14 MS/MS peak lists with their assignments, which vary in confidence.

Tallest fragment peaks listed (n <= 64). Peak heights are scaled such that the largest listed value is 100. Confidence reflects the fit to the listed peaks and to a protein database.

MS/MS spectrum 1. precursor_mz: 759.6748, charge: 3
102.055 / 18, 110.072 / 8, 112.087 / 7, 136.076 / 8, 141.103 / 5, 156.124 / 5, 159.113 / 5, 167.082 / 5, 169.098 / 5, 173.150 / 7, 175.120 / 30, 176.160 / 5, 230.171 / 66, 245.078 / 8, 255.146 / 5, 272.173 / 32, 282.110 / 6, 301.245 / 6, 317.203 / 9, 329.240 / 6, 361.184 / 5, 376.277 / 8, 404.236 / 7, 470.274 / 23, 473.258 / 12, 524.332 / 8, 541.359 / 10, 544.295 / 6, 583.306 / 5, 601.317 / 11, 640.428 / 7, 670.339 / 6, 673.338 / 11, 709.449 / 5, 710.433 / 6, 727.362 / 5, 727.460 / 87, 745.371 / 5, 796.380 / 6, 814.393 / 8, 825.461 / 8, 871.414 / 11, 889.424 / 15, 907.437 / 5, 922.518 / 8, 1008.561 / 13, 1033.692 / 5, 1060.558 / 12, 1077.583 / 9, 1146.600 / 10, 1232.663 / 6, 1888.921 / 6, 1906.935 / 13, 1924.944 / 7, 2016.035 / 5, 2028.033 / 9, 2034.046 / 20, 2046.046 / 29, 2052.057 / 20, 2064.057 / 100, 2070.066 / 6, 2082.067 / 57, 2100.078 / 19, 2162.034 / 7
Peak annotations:
112.087,R-NH3 immonium
175.120,y1
230.171,cleaved tag
255.146,y2-NH3
272.173,y2
317.203,b1
404.236,b2
470.274,y8(2+)
473.258,b3-H2O
524.332,y4-NH3
541.359,y4
601.317,b4-H2O
640.428,y5
709.449,y6-H2O
710.433,y6-NH3
727.460,y6
745.371,b6-H2O
825.461,y7-NH3
889.424,b8-H2O
907.437,b8
922.518,y8-NH3
1008.561,y9-H3PO4
Proposed sequence: (+229.16)-SSSQSGSGPS(+79.97)S(+79.97)PDSVLRPR (prob. 0.50); (+229.16)-SSS(+79.97)QSGSGPSS(+79.97)PDSVLRPR (prob. 0.30); (+229.16)-SSSQS(+79.97)GSGPSS(+79.97)PDSVLRPR (prob. 0.10)
Protein match: Leucine-rich repeat and calponin homology domain-containing protein 4 (LRCH4, O75427)
Residues: 511-529
Taxon: Homo sapiens

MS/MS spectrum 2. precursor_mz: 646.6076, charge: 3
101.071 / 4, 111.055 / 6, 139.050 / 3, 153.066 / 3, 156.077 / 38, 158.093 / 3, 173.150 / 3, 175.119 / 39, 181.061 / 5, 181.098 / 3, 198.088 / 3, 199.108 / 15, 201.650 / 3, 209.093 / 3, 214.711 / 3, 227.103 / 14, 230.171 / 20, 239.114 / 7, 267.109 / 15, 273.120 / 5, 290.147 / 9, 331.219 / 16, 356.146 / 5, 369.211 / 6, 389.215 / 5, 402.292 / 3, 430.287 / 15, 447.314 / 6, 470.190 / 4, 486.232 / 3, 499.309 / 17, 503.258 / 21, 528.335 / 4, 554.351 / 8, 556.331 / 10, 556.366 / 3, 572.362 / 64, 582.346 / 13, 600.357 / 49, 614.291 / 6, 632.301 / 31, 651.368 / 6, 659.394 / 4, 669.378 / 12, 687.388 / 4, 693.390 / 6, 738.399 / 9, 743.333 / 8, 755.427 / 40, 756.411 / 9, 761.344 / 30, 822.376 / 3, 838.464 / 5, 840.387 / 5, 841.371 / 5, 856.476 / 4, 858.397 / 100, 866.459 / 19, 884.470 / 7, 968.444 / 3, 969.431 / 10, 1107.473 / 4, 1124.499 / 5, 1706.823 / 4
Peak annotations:
101.071,Q immonium
158.093,y1-NH3
175.119,y1
199.108,PE-CO internal
209.093,PE-H2O internal
227.103,PE internal
230.171,cleaved tag
273.120,y2-NH3
290.147,y2
331.219,b1
356.146,PEE internal
389.215,y3
402.292,a2
430.287,b2
470.190,PEEN internal
486.232,y4-NH3
499.309,b3-H3PO4
503.258,y4
600.357,b4-H3PO4
614.291,y5-H2O
632.301,y5
687.388,b5-H3PO4
743.333,y6-H2O
761.344,y6
840.387,y7-H2O
841.371,y7-NH3
858.397,y7
968.444,y8-H2O
969.431,y8-NH3
Proposed sequence: (+229.16)-TVS(+79.97)TSS(+79.97)QPEENVDR (prob. 0.75); (+229.16)-TVST(+79.97)SS(+79.97)QPEENVDR (prob. 0.15); (+229.16)-TVSTS(+79.97)S(+79.97)QPEENVDR (prob. 0.05)
Protein match: Tyrosine-protein kinase ABL2 (ABL2, P42684)
Residues: 815-828
Taxon: Homo sapiens

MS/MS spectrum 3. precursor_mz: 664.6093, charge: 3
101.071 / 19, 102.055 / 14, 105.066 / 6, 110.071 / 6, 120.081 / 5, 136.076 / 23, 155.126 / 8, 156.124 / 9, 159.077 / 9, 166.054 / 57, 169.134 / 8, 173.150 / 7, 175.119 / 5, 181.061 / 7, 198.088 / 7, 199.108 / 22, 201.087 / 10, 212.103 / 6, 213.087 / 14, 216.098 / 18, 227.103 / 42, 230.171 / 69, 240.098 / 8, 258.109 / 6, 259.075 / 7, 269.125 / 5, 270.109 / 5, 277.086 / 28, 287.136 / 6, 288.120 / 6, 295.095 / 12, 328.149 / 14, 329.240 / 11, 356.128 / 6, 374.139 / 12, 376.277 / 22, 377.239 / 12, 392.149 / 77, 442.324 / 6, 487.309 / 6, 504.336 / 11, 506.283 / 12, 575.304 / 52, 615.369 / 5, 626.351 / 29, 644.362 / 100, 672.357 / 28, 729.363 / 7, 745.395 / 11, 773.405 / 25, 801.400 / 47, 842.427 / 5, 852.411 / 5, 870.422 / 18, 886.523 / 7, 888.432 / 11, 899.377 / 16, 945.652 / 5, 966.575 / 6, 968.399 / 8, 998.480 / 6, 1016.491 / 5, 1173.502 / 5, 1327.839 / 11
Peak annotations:
101.071,Q immonium
102.055,E immonium
120.081,F immonium
166.054,y1
230.171,cleaved tag
269.125,SQA-H2O internal
270.109,SAE-H2O internal
277.086,y2-H2O
287.136,SQA internal
288.120,SAE internal
295.095,y2
328.149,y3-CH4SO
374.139,y3-H2O
377.239,b1
392.149,y3
506.283,b2
575.304,b3-H3PO4
672.357,b4-H3PO4
801.400,b5-H3PO4
888.432,b6-H3PO4
899.377,b5
968.399,b6-H2O
1016.491,b7-H3PO4
Proposed sequence: (+229.16)-FES(+79.97)PESQASAEQPEM(+15.99) (prob. 0.99)
Protein match: Vacuolar protein sorting-associated protein 26A (VPS26A, O75436)
Residues: 313-327
Taxon: Homo sapiens

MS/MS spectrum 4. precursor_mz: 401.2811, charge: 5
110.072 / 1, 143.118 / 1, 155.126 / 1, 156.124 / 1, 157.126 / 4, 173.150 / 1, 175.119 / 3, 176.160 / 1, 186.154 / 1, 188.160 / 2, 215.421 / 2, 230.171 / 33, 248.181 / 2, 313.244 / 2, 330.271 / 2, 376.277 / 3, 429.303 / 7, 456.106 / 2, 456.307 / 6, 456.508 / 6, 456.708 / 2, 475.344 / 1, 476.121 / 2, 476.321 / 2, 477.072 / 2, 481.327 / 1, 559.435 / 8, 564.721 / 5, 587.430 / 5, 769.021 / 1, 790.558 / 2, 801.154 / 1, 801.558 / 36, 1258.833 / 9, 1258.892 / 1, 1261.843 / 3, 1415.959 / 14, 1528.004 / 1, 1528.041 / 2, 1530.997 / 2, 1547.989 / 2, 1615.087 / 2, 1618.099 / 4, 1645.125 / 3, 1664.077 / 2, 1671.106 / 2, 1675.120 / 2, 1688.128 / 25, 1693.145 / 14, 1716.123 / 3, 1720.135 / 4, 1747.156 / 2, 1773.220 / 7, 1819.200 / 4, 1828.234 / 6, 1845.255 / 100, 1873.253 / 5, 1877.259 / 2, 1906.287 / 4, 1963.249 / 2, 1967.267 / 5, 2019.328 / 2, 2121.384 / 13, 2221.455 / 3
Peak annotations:
230.171,cleaved tag
376.277,y1
475.344,y2
481.327,y4(2+)
559.435,a1
587.430,b1
1415.959,y6
1528.041,b5
Proposed sequence: (+229.16)-K(+229.16)PK(+229.16)K(+229.16)EVK(+229.16) (prob. 0.90)
Protein match: Large ribosomal subunit protein uL18 (RPL5, P46777)
Residues: 256-262
Taxon: Homo sapiens

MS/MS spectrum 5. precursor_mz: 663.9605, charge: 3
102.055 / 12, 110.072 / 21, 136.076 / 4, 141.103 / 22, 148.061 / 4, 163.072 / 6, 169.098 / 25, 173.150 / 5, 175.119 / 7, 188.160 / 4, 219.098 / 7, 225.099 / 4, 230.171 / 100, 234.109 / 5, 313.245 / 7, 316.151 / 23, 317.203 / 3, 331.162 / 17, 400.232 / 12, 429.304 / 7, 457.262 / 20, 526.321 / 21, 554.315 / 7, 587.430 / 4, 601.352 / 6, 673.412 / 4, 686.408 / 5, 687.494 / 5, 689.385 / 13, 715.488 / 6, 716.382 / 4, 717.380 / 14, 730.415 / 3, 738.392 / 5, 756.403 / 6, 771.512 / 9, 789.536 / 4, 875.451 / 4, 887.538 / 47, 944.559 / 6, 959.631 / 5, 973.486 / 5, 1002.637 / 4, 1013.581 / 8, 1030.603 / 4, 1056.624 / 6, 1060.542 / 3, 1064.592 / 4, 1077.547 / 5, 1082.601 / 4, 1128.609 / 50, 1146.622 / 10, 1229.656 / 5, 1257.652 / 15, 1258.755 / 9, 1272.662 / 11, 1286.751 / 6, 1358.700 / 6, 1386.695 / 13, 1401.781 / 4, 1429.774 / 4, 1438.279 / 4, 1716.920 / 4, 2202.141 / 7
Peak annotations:
110.072,H immonium
136.076,Y immonium
175.119,y1
230.171,cleaved tag
317.203,b1
400.232,y3
457.262,b3-H3PO4
554.315,b4-H3PO4
717.380,b5-H3PO4
756.403,y7-H3PO4
1077.547,y10-H3PO4
Proposed sequence: (+229.16)-SAS(+79.97)PYPSHSLSS(+79.97)PQR (prob. 0.45); (+229.16)-SAS(+79.97)PYPSHS(+79.97)LSSPQR (prob. 0.25); (+229.16)-SAS(+79.97)PYPSHSLS(+79.97)SPQR (prob. 0.15); none of these (prob. 0.15)
Protein match: Zinc finger CCCH domain-containing protein 13 (ZC3H13, Q5T200)
Residues: 370-384
Taxon: Homo sapiens

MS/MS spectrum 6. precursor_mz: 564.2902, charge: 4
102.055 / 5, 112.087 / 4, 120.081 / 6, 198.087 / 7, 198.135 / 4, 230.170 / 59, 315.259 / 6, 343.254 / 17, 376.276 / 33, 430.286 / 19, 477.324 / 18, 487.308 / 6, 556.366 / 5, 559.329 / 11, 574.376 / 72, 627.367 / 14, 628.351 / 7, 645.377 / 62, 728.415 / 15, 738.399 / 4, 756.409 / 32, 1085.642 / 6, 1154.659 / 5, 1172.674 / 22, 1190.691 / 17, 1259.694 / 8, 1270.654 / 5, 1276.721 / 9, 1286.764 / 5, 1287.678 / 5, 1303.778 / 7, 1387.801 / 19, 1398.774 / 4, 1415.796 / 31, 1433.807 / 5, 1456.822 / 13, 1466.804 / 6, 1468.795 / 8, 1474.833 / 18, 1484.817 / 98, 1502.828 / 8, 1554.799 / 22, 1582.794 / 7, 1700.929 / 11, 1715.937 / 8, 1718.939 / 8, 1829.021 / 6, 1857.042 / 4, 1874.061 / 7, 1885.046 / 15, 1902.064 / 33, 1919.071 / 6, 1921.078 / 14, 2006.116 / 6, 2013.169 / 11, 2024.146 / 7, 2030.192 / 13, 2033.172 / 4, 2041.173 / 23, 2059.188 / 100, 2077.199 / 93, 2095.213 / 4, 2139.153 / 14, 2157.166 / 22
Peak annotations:
102.055,E immonium
112.087,R-NH3 immonium
120.081,F immonium
230.170,cleaved tag
315.259,a1
343.254,b1
376.276,y1
430.286,b2
477.324,y2
556.366,y3-H2O
559.329,b3
574.376,y3
628.351,b4-H3PO4
756.409,b5-H3PO4
1259.694,b9-H3PO4
1270.654,y8-NH3
1287.678,y8
1415.796,b10-H3PO4
1582.794,b11-H3PO4
Proposed sequence: (+229.16)-LSES(+79.97)QLSFRRS(+79.97)PTK(+229.16) (prob. 0.90)
Protein match: RNA-binding protein 14 (RBM14, Q96PK6)
Residues: 617-630
Taxon: Homo sapiens

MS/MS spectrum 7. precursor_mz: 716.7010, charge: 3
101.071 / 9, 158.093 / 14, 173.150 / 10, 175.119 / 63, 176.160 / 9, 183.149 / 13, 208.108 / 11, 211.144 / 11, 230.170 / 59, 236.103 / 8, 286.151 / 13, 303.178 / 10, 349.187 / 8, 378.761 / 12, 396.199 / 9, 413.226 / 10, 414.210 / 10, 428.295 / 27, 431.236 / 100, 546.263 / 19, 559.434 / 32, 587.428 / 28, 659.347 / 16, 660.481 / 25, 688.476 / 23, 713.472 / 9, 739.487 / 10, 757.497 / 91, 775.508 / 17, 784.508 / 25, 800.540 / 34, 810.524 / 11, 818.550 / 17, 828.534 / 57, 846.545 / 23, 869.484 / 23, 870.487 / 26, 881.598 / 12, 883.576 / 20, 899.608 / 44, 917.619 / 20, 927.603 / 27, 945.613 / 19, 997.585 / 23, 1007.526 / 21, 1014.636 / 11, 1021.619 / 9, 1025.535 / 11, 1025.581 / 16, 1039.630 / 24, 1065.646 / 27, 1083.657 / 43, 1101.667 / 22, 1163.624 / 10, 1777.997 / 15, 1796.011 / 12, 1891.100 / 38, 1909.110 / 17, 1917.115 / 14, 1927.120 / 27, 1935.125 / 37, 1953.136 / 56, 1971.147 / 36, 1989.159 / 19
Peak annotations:
101.071,Q immonium
158.093,y1-NH3
175.119,y1
183.149,PL-CO internal
211.144,PL internal
230.170,cleaved tag
286.151,y2-NH3
303.178,y2
413.226,y3-H2O
414.210,y3-NH3
431.236,y3
546.263,y4
559.434,a1
587.428,b1
659.347,y5
660.481,a2
688.476,b2
757.497,b3-H2O
775.508,b3
818.550,a4
828.534,b4-H2O
846.545,b4
869.484,y7
917.619,a5
927.603,b5-H2O
945.613,b5
1014.636,b6-H3PO4
Proposed sequence: (+229.16)-K(+229.16)TSAVS(+79.97)S(+79.97)PLLDQQR (prob. 0.90); (+229.16)-K(+229.16)TS(+79.97)AVSS(+79.97)PLLDQQR (prob. 0.10)
Protein match: Zinc finger CCCH domain-containing protein 13 (ZC3H13, Q5T200)
Residues: 236-249
Taxon: Homo sapiens

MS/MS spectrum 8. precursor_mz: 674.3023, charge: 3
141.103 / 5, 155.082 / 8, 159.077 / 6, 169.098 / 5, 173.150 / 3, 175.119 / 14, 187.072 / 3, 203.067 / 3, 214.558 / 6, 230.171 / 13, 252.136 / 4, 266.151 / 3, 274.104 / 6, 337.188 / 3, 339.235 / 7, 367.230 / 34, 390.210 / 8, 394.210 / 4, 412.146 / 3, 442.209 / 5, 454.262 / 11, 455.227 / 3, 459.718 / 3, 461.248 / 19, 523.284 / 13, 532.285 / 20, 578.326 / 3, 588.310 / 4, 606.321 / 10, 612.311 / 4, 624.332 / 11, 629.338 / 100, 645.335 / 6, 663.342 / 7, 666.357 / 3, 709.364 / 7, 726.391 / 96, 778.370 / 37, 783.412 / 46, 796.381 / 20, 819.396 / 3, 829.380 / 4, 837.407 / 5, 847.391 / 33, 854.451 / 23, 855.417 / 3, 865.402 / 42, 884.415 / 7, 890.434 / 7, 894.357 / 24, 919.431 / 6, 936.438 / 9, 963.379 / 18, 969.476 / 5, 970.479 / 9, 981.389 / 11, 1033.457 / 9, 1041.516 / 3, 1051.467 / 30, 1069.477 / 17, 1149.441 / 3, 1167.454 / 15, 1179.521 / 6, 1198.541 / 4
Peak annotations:
141.103,PA-CO internal
155.082,GP internal
159.077,TG internal
169.098,PA internal
175.119,y1
187.072,AD internal
203.067,DS internal
230.171,cleaved tag
252.136,GPP internal
266.151,PPA internal
274.104,TGD internal
337.188,PPAA internal
339.235,a1
367.230,b1
390.210,y4
394.210,PPAAG internal
442.209,b7-H3PO4(2+)
454.262,b2
455.227,PAAGSA internal
461.248,y5
523.284,b3-H3PO4
532.285,y6
612.311,y7-NH3
624.332,b4-H3PO4
629.338,y7
709.364,y8-NH3
726.391,y8
783.412,y9
796.381,b6-H3PO4
854.451,y10
894.357,b6
963.379,b7-H2O
969.476,y11
981.389,b7
1069.477,b9-H3PO4
1149.441,b9-H2O
1167.454,b9
Proposed sequence: (+229.16)-HSS(+79.97)TGDSADAGPPAAGSAR (prob. 0.60); (+229.16)-HSST(+79.97)GDSADAGPPAAGSAR (prob. 0.35)
Protein match: Capping protein-inhibiting regulator of actin dynamics (CRACD, Q6ZU35)
Residues: 872-890
Taxon: Homo sapiens

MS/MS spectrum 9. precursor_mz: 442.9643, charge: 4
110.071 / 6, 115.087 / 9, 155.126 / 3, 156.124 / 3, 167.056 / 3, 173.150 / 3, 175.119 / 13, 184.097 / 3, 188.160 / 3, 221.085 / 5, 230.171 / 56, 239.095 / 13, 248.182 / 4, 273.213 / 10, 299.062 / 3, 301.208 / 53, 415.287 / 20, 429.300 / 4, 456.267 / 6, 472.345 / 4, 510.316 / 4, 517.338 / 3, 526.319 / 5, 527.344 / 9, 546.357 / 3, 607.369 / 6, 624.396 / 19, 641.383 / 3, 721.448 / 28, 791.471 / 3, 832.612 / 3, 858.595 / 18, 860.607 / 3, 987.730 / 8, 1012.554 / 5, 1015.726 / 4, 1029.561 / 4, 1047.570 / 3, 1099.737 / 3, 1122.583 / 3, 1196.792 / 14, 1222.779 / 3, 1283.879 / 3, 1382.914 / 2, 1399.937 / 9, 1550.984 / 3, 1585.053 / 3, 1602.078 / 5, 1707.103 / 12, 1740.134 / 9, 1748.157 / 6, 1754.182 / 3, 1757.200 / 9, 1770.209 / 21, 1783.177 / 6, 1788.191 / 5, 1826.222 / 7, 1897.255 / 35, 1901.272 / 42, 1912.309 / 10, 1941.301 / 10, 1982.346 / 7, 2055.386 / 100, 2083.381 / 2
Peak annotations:
175.119,y1
230.171,cleaved tag
273.213,a1
301.208,b1
510.316,y4-NH3
526.319,b3
527.344,y4
607.369,y5-NH3
624.396,y5
721.448,y6
Proposed sequence: (+229.16)-APQTS(+79.97)SS(+79.97)PPPVRR (prob. 0.30); (+229.16)-APQTSS(+79.97)S(+79.97)PPPVRR (prob. 0.25); (+229.16)-APQT(+79.97)SSS(+79.97)PPPVRR (prob. 0.25); (+229.16)-APQTS(+79.97)S(+79.97)SPPPVRR (prob. 0.05)
Protein match: Serine/arginine repetitive matrix protein 1 (SRRM1, Q8IYB3)
Residues: 690-702
Taxon: Homo sapiens

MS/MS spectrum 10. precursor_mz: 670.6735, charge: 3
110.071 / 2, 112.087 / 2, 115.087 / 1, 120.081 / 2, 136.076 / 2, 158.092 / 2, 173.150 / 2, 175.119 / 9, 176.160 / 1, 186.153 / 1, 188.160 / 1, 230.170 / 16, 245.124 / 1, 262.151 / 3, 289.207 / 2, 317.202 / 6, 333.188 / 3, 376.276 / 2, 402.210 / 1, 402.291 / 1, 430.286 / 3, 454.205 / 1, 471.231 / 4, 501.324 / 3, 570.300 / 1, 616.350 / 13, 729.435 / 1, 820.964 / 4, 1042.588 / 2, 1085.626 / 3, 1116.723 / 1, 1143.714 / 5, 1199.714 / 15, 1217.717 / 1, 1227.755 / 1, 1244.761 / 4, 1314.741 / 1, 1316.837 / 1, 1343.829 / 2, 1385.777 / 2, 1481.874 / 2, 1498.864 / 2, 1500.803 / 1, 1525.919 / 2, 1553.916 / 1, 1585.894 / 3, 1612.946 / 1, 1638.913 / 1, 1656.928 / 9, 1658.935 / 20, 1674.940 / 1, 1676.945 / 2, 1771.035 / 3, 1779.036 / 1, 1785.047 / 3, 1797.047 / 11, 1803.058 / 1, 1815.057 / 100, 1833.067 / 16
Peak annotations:
112.087,R-NH3 immonium
158.092,y1-NH3
175.119,y1
230.170,cleaved tag
245.124,y2-NH3
262.151,y2
289.207,a1
317.202,b1
333.188,y3
402.210,y4-H3PO4
402.291,a2
430.286,b2
501.324,b3
616.350,b4
729.435,b5
1143.714,b7
1244.761,b8
1343.829,b9
Proposed sequence: (+229.16)-SLADIGK(+229.16)TVS(+79.97)S(+79.97)ASR (prob. 0.99)
Protein match: Electrogenic sodium bicarbonate cotransporter 1 (SLC4A4, Q9Y6R1)
Residues: 223-236
Taxon: Homo sapiens

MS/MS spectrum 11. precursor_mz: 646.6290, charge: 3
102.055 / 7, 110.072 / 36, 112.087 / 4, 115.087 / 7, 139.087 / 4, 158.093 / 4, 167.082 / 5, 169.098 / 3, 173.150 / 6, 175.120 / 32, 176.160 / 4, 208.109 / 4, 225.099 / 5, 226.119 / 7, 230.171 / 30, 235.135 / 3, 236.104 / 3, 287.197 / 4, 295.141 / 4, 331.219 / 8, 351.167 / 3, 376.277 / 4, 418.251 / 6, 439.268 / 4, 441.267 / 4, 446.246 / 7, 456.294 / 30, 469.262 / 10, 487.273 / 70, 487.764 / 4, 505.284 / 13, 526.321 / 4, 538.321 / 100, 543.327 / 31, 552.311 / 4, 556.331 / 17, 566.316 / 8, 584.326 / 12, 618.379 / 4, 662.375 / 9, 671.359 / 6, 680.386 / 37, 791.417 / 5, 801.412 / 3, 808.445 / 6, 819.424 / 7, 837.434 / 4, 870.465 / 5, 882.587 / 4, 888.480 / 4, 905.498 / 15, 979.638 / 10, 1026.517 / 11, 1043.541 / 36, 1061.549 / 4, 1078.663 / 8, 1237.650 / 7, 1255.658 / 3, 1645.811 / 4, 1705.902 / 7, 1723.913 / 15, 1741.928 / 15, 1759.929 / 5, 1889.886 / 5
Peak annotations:
110.072,H immonium
112.087,R-NH3 immonium
158.093,y1-NH3
169.098,PA internal
175.120,y1
225.099,HS internal
226.119,PQ internal
230.171,cleaved tag
331.219,b1
418.251,b2
439.268,y4-NH3
456.294,y4
487.273,b3-H3PO4
487.764,y9-H3PO4(2+)
543.327,y5
584.326,b4-H3PO4
662.375,y6-H2O
680.386,y6
791.417,y7-NH3
808.445,y7
888.480,y8-NH3
905.498,y8
1061.549,y10-H3PO4
1255.658,y12-H3PO4
Proposed sequence: (+229.16)-TSS(+79.97)PPSS(+79.97)PQHSPALR (prob. 0.90); (+229.16)-TSSPPS(+79.97)S(+79.97)PQHSPALR (prob. 0.05)
Protein match: PR domain zinc finger protein 2 (PRDM2, Q13029)
Residues: 737-751
Taxon: Homo sapiens

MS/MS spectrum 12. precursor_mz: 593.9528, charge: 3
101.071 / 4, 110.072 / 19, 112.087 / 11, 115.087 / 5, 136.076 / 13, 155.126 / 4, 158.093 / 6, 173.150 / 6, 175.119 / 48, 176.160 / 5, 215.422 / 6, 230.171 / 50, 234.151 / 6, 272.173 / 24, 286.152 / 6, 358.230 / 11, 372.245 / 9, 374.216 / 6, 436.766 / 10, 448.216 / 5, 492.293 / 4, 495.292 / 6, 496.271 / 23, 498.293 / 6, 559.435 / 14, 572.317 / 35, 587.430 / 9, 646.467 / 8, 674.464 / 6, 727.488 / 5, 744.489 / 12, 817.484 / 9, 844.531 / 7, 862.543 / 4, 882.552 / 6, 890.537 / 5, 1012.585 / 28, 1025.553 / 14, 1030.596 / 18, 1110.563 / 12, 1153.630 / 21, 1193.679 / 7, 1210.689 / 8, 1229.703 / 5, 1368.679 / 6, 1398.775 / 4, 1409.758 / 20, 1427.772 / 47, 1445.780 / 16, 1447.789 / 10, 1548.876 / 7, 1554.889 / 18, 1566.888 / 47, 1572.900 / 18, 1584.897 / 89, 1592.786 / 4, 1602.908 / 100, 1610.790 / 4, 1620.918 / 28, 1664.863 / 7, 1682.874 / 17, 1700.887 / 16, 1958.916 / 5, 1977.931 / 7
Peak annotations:
101.071,Q immonium
112.087,R-NH3 immonium
158.093,y1-NH3
175.119,y1
230.171,cleaved tag
286.152,y2-NH3
372.245,b3-H3PO4(2+)
374.216,y3
436.766,b4-H3PO4(2+)
559.435,a1
572.317,y5
587.430,b1
646.467,a2
674.464,b2
1110.563,b6-H3PO4
Proposed sequence: (+229.16)-K(+229.16)SS(+79.97)EAS(+79.97)PTAQR (prob. 0.95)
Protein match: BRCA1-associated protein (BRAP, Q7Z569)
Residues: 92-102
Taxon: Homo sapiens

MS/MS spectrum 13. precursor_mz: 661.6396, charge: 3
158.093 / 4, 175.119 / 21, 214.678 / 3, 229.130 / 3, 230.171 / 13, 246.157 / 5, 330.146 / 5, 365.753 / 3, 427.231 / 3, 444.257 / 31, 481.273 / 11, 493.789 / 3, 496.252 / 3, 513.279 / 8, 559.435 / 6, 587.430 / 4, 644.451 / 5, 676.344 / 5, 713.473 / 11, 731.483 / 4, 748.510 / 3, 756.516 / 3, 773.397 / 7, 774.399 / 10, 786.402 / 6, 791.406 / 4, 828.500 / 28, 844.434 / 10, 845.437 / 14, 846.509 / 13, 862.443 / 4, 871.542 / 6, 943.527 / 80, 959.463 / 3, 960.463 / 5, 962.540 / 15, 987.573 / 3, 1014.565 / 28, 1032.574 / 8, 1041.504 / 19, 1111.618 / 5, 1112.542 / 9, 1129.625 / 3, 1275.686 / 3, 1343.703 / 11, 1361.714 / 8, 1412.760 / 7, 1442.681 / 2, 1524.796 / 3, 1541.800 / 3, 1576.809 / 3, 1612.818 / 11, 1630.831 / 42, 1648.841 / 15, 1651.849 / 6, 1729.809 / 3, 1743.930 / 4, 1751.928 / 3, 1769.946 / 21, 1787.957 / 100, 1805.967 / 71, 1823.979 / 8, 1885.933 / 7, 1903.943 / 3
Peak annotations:
158.093,y1-NH3
175.119,y1
229.130,y2-NH3
230.171,cleaved tag
246.157,y2
427.231,y4-NH3
444.257,y4
513.279,y5-H3PO4
559.435,a1
587.430,b1
644.451,b2
676.344,y6-H3PO4
713.473,b3-H3PO4
773.397,y7-H3PO4
828.500,b4-H3PO4
844.434,y8-H3PO4
943.527,b5-H3PO4
959.463,y9-H3PO4
1014.565,b6-H3PO4
1041.504,b5
1111.618,b7-H3PO4
1112.542,b6
Proposed sequence: (+229.16)-K(+229.16)GS(+79.97)DDAPYS(+79.97)PTAR (prob. 0.99)
Protein match: Lysine-specific demethylase PHF2 (PHF2, O75151)
Residues: 897-909
Taxon: Homo sapiens

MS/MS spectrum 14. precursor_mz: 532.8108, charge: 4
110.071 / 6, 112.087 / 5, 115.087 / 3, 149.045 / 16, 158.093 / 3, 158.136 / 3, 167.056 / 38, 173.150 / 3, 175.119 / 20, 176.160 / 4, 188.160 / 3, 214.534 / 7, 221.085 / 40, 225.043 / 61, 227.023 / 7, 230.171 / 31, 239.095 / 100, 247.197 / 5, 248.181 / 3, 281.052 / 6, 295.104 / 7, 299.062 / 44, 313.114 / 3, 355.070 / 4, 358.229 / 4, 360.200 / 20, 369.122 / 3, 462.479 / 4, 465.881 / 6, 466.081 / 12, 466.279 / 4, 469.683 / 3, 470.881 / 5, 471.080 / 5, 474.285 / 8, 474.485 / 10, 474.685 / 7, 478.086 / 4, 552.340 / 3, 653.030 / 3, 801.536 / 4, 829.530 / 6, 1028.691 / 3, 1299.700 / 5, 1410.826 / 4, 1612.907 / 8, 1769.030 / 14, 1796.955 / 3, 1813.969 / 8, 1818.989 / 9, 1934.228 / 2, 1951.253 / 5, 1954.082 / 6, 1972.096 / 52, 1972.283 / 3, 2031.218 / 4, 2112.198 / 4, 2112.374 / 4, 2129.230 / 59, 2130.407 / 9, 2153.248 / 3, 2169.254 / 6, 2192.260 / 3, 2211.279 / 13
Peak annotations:
112.087,R-NH3 immonium
158.093,y1-NH3
175.119,y1
230.171,cleaved tag
358.229,b1
360.200,y3
801.536,a3
829.530,b3
1299.700,y9
1769.030,b9
Proposed sequence: (+229.16)-QNK(+229.16)PQK(+229.16)QNDGQR (prob. 0.90)
Protein match: Bifunctional glutamate/proline--tRNA ligase (EPRS1, P07814)
Residues: 975-986
Taxon: Homo sapiens

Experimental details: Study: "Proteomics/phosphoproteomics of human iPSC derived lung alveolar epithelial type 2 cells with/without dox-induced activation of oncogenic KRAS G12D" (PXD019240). Origin (species): Homo sapiens. The protein sample was treated with trypsin for digestion. Source instrument: Q Exactive HF-X. The software merged each recognised isotope cluster into one peak at charge 1.